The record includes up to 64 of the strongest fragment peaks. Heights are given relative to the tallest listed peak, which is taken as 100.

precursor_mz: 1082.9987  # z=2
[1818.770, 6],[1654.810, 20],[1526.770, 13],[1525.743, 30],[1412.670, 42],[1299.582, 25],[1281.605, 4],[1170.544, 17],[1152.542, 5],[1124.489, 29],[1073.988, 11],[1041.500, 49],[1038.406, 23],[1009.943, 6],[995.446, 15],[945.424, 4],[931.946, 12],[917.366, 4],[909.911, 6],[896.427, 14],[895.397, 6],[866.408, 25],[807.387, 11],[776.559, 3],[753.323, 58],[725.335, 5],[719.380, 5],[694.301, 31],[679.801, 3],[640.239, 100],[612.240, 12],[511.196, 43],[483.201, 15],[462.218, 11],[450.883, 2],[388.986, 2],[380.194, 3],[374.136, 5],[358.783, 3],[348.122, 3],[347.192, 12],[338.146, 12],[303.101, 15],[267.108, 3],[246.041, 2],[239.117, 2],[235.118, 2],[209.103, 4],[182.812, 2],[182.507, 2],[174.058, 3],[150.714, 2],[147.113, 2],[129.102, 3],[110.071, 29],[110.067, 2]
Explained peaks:
y1 +K: 147.113
y3 +AE: 347.192
y4 +D: 462.218
y6 +TM: 694.301
y7 +I: 807.387
y9 +PH: 1041.500
y10 +E: 1170.544
y11 +E: 1299.582
y12 +I: 1412.670
y13 +I: 1525.743
y14 +E: 1654.810
y15^2 +H: 896.427
y16^2 +A: 931.946
b1 +(ac)-M: 174.058
b2 +E: 303.101
b3 +A: 374.136
b4 +H: 511.196
b5 +E: 640.239
b6 +I: 753.323
b7 +I: 866.408
b8 +E: 995.446
b9 +E: 1124.489
b11^2 +PH: 679.801
b15^2: 909.911
b16^2 +A: 945.424
b17^2 +E: 1009.943
y1-H2O: 129.102
y10-H2O: 1152.542
a4: 483.201
a5: 612.240
precursor-H2O^2: 1073.988
internal AH: 209.103
internal PH: 235.118
internal HE: 267.108
internal EAH: 338.146
internal TMD: 348.122
internal HEI: 380.194
H immonium: 110.071
Matches: {"(ac)-MEAHEIIEEPHITMDAEK": 0.99}
Modifications: acetylation on the N-terminus | Calculated mass: 2163.9817 Da | Bonds covered: 15 of 17 | Protein: Protein FAM221B (FAM221B, A6H8Z2) | Residues: 1-18 | Organism: Homo sapiens | Observed mass: 2163.983 Da | Residues whose order the peaks leave open: P10-H11, T13-M14

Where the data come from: Species: Homo sapiens. The peptides come from proteins digested with trypsin. Precursor fragmentation: HCD.